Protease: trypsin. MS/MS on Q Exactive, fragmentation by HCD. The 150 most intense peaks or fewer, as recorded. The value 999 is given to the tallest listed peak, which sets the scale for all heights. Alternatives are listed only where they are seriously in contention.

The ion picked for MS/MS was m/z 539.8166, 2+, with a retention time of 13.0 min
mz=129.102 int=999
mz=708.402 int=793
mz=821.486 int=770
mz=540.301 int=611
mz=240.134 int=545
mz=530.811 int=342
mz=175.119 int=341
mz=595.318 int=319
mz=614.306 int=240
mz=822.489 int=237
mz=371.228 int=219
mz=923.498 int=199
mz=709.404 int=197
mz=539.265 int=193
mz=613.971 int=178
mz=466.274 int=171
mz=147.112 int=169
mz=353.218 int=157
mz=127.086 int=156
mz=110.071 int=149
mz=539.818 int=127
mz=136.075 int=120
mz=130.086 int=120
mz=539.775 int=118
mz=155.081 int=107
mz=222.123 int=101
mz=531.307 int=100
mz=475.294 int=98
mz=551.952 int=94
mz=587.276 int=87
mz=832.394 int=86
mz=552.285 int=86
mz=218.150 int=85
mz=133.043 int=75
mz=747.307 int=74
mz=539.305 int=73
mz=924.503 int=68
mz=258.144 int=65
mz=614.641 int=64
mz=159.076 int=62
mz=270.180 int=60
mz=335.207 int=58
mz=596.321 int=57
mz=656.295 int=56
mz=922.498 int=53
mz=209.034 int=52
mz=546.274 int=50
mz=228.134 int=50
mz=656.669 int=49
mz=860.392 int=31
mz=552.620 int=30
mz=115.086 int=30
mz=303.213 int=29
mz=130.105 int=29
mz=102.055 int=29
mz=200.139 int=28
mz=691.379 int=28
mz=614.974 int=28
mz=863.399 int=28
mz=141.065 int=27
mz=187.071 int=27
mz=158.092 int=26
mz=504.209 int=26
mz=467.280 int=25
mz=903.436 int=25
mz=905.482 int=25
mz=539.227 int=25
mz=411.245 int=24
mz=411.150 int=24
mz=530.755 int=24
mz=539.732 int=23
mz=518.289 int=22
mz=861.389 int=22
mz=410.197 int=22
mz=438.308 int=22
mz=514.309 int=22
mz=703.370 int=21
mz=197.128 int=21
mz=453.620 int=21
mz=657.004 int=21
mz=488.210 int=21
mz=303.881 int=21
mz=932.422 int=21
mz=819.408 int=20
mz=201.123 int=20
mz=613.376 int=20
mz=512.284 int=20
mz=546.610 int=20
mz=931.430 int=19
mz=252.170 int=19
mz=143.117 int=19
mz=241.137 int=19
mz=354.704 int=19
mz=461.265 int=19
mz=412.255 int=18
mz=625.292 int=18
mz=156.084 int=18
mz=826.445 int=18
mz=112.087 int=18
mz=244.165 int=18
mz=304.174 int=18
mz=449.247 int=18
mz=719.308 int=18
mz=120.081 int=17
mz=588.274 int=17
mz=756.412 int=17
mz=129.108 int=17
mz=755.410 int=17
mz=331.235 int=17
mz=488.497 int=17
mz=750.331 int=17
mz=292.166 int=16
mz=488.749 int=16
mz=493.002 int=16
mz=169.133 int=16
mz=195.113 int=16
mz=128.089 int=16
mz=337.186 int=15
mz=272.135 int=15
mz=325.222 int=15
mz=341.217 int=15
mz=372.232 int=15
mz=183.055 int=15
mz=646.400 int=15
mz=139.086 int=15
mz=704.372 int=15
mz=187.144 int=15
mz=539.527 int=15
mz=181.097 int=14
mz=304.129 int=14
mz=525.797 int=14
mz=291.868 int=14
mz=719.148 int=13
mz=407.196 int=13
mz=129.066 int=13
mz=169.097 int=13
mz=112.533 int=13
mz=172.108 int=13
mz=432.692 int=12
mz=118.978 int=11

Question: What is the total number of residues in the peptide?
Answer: The peptide is 8 residues long.

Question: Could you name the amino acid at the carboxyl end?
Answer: Arginine, symbol R.

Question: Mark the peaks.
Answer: 175.119 y1 +R, 303.213 y2 +K, 466.274 y3 +Y, 595.318 y4 +E, 708.402 y5 +L, 354.704 y5++, 821.486 y6 +I, 411.245 y6++, 475.294 y7++ +K, 258.144 b2 +EK, 371.228 b3 +I, 158.092 y1-NH3, 449.247 y3-NH3, 691.379 y5-NH3, 240.134 b2-H2O, 353.218 b3-H2O, 102.055 a1, 530.811 prec-H2O++, 531.307 prec-NH3++, 539.818 prec++, 292.166 int(YK), 112.087 R-NH3 immonium, 136.075 Y immonium, 241.137 b2-H2O isotope, 372.232 b3 isotope, 467.280 y3 isotope, 596.321 y4 isotope, 709.404 y5 isotope, 822.489 y6 isotope

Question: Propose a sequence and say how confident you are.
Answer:
#1 EKILEYKR - secure, 99%

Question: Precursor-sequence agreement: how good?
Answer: The deviation from the calculated m/z of 539.8164 is +0.4 ppm.

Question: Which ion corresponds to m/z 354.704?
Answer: For m/z 354.704, the assignment is y5++: the last 5 residues (LEYKR), charge 2+.